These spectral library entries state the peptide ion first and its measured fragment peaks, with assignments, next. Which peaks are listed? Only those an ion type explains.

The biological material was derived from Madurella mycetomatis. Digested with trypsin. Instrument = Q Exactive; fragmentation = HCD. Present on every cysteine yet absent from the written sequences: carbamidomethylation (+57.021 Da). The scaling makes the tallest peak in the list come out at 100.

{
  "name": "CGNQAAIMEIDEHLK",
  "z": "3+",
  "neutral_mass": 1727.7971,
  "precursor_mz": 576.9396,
  "x": [147.113, 260.197, 332.102, 380.193, 382.136, 397.258, 443.135, 460.160, 495.219, 514.173, 526.298, 531.197, 585.212, 602.233, 641.322, 754.407, 883.456, 1014.495],
  "intensity": [42, 39, 64, 32, 73, 62, 34, 100, 63, 53, 42, 51, 64, 57, 74, 89, 83, 73],
  "assignment": ["y1", "y2", "b3", "int. EHL", "int. DEH", "y3", "b4-NH3", "b4", "int. IDEH", "b5-NH3", "y4", "b5", "b6-NH3", "b6", "y5", "y6", "y7", "y8"]
}
Est. probability: 0.99

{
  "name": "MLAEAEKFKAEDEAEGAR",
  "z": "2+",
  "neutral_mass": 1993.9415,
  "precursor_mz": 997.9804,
  "x": [175.118, 201.088, 217.137, 245.132, 272.124, 276.171, 303.177, 316.168, 445.210, 503.259, 632.299, 747.324, 876.369, 947.404, 1075.501, 1222.561, 1350.665],
  "intensity": [13, 32, 77, 42, 39, 16, 52, 24, 23, 48, 64, 44, 35, 100, 60, 90, 52],
  "assignment": ["y1", "int. AE", "a2", "b2", "int. AEA", "int. KF", "y3", "b3", "b4", "y5", "y6", "y7", "y8", "y9", "y10", "y11", "y12"]
}
Est. probability: 0.99